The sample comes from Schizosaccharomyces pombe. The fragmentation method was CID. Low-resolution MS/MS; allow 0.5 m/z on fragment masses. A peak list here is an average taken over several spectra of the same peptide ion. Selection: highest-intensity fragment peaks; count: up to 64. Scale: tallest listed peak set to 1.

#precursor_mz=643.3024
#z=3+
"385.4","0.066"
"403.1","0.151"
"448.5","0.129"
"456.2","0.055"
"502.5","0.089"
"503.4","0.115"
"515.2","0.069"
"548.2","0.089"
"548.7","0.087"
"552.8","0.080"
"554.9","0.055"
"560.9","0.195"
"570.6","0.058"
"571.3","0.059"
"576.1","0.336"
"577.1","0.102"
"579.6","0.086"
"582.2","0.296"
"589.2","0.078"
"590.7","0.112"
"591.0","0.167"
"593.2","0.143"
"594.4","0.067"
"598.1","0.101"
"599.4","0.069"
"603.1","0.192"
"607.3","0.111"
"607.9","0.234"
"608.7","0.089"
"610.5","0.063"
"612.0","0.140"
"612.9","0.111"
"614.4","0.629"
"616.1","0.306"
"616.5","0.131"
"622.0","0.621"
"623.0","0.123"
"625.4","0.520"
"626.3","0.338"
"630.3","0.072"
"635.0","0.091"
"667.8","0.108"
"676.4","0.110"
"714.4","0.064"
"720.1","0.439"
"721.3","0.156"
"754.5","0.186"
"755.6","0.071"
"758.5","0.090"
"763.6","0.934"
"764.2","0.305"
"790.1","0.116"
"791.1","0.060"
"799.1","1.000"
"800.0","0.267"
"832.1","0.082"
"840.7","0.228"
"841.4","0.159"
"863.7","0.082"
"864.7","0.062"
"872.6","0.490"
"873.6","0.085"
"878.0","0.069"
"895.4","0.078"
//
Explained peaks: y5 = 630.3, y6 = 758.5, y7 = 895.4, y10++ = 612.0, y11++ = 676.4, y12++ = 720.1, y14++ = 799.1, y15++ = 872.6, y16+++ = 614.4, b4 or y3 = 403.1, b14-H2O++ or y13-H2O++ = 754.5, y13++ or b14++ = 763.6
Candidate: SPM(ox)ASSEQAQHQQVIDR
Certainty: 99%
Chemical formula: C77H126N26O30S | Calculated mass: 1926.8854 Da | Cleavages seen: 9 of 16 | Residues the ladder does not order: A4-S5, Q8-Q10, Q13-R17